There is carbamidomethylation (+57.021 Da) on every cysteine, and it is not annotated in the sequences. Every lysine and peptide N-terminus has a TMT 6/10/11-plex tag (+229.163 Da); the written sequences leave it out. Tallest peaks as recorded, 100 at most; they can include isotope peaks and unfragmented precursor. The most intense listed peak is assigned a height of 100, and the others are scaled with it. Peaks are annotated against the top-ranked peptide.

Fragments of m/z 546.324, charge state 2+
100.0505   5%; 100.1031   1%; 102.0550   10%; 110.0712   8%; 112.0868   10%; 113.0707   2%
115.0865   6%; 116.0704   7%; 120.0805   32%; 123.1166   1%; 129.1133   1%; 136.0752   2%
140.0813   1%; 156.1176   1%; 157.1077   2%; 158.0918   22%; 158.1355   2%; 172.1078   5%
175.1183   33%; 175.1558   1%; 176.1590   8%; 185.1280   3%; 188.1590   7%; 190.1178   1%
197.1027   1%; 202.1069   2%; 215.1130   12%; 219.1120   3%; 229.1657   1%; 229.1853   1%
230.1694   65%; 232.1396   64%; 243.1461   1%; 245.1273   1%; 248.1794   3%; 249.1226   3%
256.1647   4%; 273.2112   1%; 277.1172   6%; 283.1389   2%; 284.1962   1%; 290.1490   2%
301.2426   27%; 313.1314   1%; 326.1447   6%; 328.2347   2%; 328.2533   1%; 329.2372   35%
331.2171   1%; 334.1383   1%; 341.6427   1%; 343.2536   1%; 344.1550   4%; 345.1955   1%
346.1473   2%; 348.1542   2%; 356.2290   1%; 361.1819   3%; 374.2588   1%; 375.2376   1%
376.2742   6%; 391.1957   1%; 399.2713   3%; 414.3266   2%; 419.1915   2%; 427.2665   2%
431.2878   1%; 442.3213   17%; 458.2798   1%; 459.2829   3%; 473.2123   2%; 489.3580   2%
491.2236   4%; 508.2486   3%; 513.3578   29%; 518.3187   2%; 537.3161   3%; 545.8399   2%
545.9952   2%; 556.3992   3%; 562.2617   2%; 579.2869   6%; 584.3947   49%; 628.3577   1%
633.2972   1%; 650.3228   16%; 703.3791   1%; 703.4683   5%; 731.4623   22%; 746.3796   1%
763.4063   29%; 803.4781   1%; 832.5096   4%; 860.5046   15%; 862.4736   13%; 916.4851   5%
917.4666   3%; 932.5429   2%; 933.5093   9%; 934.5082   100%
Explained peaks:
| m/z | ion |
|---|---|
| 175.12 | y1 +R |
| 232.14 | y2 +G |
| 361.18 | y3 +E |
| 508.25 | y4 +F |
| 579.29 | y5 +A |
| 290.15 | y5^2+ |
| 650.32 | y6 +A |
| 763.41 | y7 +I |
| 329.24 | b1 +V |
| 442.32 | b2 +I |
| 513.36 | b3 +A |
| 584.39 | b4 +A |
| 731.46 | b5 +F |
| 860.50 | b6 +E |
| 157.11 | y1-18 |
| 158.09 | y1-17 |
| 215.11 | y2-17 |
| 344.16 | y3-17 |
| 491.22 | y4-17 |
| 562.26 | y5-17 |
| 633.30 | y6-17 |
| 746.38 | y7-17 |
| 301.24 | a1 |
| 414.33 | a2 |
| 556.40 | a4 |
| 703.47 | a5 |
| 832.51 | a6 |
| 537.32 | prec-18^2+ |
| 185.13 | internal IA |
| 219.11 | internal AF |
| 249.12 | internal FE-28 |
| 256.16 | internal IAA |
| 277.12 | internal FE |
| 334.14 | internal FEG |
| 348.15 | internal AFE |
| 419.19 | internal AAFE |
| 102.06 | immonium E |
| 112.09 | immonium R-17 |
| 120.08 | immonium F |
| 129.11 | immonium R |
| 230.17 | tag ion |
Call: VIAAFEGR (very strong)
Mods: only the fixed ones | Formula: C47[13C]4H83N12[15N]O13 | Calculated monoisotopic mass: 1090.6338 Da | Bond coverage: 7 of 7 | Observed mass: 1090.633 Da

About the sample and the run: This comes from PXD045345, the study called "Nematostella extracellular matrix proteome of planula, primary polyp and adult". The sample comes from Nematostella vectensis. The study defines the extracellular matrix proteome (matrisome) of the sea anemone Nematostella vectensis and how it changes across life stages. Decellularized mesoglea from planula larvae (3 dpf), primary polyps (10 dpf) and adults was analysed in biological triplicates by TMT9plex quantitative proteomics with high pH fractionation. Sample details: material: decellularized mesoglea (extracellular matrix). The digesting enzyme was trypsin. The measurements were made on Q Exactive.